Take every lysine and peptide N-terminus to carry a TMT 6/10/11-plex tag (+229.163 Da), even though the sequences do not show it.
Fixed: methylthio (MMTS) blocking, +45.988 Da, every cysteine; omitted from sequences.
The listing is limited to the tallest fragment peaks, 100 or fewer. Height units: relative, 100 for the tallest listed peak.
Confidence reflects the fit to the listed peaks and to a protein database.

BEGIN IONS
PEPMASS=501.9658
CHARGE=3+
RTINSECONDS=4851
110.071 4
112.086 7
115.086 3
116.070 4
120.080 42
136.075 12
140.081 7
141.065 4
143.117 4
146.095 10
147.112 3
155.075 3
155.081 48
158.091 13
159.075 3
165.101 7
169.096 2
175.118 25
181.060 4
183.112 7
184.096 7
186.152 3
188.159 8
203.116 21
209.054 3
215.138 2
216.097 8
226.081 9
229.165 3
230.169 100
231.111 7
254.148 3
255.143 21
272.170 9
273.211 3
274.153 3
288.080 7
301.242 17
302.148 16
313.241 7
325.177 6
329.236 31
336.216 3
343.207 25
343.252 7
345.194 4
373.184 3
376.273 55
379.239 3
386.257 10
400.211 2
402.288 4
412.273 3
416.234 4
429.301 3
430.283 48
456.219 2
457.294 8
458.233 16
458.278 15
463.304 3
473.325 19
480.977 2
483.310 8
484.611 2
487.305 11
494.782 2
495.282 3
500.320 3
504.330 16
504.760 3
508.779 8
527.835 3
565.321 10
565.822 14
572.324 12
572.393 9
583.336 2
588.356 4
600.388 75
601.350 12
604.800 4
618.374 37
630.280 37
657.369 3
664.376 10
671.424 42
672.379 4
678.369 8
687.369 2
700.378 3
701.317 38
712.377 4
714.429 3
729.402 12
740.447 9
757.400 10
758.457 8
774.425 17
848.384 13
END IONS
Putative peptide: VTAVASQNQK
Est. probability: 0.99
PTMs: only the fixed ones
Error: -4.4 ppm
Share of listed intensity explained: 43%
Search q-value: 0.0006
Protein: Transmembrane protein 214 (Tmem214, A1L1L2)
Protein positions: 93-102
Peak annotations:
y1	376.273
y2	504.330
y3	618.374
b1	329.236
b2	430.283
b4	600.388
b5	671.424
b6	758.457
y2-NH3	487.305
y3-NH3	601.350
y4-NH3	729.402
b2-H2O	412.273
b3-H2O	483.310
b6-H2O	740.447
a1	301.242
a2	402.288
a3	473.325
a4	572.393
tag ion	230.169

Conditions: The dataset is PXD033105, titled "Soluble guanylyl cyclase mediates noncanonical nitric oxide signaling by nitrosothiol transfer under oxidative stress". Species listed for the study: Mus musculus and Rattus norvegicus. Peptides were generated by digestion with trypsin. Tandem mass spectra were obtained on Q Exactive HF.